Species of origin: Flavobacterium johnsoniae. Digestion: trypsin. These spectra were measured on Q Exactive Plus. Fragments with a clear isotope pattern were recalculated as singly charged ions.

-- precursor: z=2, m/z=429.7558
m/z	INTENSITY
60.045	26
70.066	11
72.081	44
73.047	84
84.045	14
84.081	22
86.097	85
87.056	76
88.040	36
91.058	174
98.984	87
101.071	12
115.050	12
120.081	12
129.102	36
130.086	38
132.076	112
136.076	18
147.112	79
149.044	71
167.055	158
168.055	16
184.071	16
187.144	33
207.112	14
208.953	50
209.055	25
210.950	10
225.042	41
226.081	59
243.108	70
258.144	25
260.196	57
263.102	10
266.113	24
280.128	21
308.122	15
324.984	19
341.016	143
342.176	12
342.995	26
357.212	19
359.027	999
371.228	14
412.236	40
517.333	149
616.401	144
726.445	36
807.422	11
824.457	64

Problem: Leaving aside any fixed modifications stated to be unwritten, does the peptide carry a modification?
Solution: Modifications to report: none.

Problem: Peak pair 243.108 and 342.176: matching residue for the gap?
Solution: The two peaks differ by 99.068; this matches valine (V), residue mass 99.068.

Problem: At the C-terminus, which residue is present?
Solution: Lysine, written K.

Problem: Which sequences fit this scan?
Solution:
1. NQVSGLIK, probability 0.98

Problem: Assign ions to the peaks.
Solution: immonium S 60.045; immonium V 72.081; immonium Q-NH3 84.045; immonium K-NH3 84.081; immonium L/I 86.097; a1+ 87.056; immonium Q 101.071; y1-H2O+ 129.102; y1-NH3+ 130.086; y1+ 147.112; b2-NH3+ 226.081; b2+ 243.108; SGL internal 258.144; y2+ 260.196; b3+ 342.176; VSGL internal 357.212; SGLI internal 371.228; y5+ 517.333; y6+ 616.401; y7-H2O+ 726.445

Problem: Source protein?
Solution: Uncharacterized protein (SAMN05444388_11568, A0A1M5V0J2), residues 271 to 278.